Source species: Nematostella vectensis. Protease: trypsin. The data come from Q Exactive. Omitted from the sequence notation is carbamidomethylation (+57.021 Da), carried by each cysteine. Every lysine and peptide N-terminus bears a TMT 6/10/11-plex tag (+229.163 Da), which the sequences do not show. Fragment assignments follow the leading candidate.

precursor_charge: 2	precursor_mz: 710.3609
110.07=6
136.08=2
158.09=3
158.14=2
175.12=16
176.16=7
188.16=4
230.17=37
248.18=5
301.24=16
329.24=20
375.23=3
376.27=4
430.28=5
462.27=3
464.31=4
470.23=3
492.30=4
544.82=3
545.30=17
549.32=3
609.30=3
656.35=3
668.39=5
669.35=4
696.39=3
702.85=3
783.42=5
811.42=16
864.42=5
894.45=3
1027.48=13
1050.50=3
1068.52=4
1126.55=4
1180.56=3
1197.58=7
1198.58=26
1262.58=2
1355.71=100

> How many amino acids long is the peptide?
A total of 10 residues.

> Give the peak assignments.
136.08 (Y immonium); 158.09 (y1-NH3); 175.12 (y1); 230.17 (whole tag); 301.24 (a1); 329.24 (b1); 375.23 (y3); 462.27 (y4); 464.31 (a2); 492.30 (b2); 545.30 (y5-CH4SO); 549.32 (b3); 609.30 (y5); 668.39 (a4); 696.39 (b4); 783.42 (a5); 811.42 (b5); 864.42 (y8-CH4SO); 894.45 (b6-CH4SO); 1027.48 (b7-H2O); 1068.52 (b8-CH4SO)

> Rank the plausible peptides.
VYGFDM(ox)SSIR
Reliability: 0.99